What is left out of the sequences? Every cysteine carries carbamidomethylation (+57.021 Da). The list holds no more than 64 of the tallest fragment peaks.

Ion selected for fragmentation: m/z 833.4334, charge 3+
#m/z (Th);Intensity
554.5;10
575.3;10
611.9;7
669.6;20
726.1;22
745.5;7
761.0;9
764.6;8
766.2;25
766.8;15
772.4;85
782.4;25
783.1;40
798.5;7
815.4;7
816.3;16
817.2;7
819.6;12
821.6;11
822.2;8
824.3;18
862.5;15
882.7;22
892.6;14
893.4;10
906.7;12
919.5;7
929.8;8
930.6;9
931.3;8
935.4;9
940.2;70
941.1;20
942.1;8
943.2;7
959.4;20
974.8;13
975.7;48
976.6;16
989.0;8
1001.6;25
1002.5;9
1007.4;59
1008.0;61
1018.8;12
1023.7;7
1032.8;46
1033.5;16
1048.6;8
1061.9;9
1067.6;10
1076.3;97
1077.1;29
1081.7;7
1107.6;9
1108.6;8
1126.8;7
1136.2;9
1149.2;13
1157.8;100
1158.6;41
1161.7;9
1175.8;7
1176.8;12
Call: ALYSNADTVILDDPLSALDAHVGK
Certainty: 0.99
PTMs: none; Monoisotopic mass: 2497.2700 Da; Precursor mass error: +3.3 ppm; Intensity explained: 47%; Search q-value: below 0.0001; Order taken from the database: A1-L2, T8-V9, P14-G23
Peaks accounted for:
y11++	554.5
y12++	611.9
y13++	669.6
y14++	726.1
y22+++	772.4
y15++	782.4
y17++	882.7
b9	935.4
y18++	940.2
y19++	975.7
y20-H2O++	1023.7
y20++	1032.8
b10	1048.6
y21++	1076.3
y11	1107.6
y11 13C	1108.6
y22++	1157.8
b11	1161.7
b23++	1176.8

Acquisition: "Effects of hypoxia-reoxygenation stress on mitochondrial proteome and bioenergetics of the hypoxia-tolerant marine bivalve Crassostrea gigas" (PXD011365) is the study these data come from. The sample derives from Magallana gigas. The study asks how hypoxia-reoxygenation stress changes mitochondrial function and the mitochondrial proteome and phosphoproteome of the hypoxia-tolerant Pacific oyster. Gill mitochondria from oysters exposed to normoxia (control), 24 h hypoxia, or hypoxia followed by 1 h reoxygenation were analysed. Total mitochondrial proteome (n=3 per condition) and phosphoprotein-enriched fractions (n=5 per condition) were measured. enzyme=trypsin. MS2 resolution: low (0.5 m/z tolerance).